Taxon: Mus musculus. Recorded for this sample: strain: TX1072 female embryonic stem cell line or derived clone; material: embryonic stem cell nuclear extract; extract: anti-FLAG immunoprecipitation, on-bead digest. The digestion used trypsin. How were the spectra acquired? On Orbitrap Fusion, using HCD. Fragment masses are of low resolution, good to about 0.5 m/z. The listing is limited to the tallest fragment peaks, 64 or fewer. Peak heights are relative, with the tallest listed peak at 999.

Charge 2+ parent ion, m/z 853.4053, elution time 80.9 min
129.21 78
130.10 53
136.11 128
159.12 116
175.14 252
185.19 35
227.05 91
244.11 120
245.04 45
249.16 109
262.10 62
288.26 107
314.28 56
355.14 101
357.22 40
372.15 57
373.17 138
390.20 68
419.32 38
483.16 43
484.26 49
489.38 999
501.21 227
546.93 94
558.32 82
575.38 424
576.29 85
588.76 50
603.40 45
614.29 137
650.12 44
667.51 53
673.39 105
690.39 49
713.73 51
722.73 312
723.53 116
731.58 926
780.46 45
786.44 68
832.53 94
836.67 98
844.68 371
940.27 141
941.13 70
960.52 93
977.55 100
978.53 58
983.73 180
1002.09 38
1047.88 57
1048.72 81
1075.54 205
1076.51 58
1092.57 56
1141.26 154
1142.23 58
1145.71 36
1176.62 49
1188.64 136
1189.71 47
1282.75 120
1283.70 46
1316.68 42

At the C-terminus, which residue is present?
Arginine (R).

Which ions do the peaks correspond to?
| m/z | ion |
|---|---|
| 130.10 | b1 |
| 175.14 | y1 |
| 227.05 | b2-18 |
| 314.28 | y2-17 |
| 355.14 | b3-18 |
| 373.17 | b3 |
| 483.16 | b4-18 |
| 484.26 | b4-17 |
| 489.38 | y8^2 |
| 501.21 | b4 |
| 546.93 | y9^2 |
| 558.32 | y4-17 |
| 575.38 | y4 |
| 576.29 | y4+i |
| 603.40 | y10^2 |
| 614.29 | b5 |
| 667.51 | y11^2 |
| 673.39 | y5-17 |
| 690.39 | y5 |
| 731.58 | y12^2 |
| 786.44 | y6-17 |
| 844.68 | precursor-18^2 |
| 960.52 | y8-17 |
| 977.55 | y8 |
| 978.53 | y8+i |
| 1075.54 | y9-17 |
| 1076.51 | y9-17+i |
| 1092.57 | y9 |
| 1188.64 | y10-17 |
| 1189.71 | y10-17+i |
| 1316.68 | y11-17 |

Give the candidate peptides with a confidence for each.
(+42.01)-SDQQLDCALDLMRR 0.99

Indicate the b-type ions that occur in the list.
b1, b3, b4 and b5.

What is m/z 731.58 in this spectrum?
It is y12^2 at m/z 731.58: the last 12 residues (QQLDCALDLMRR), charge 2+.

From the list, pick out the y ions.
y1, y4, y5, y8, y9, y10, y11 and y12.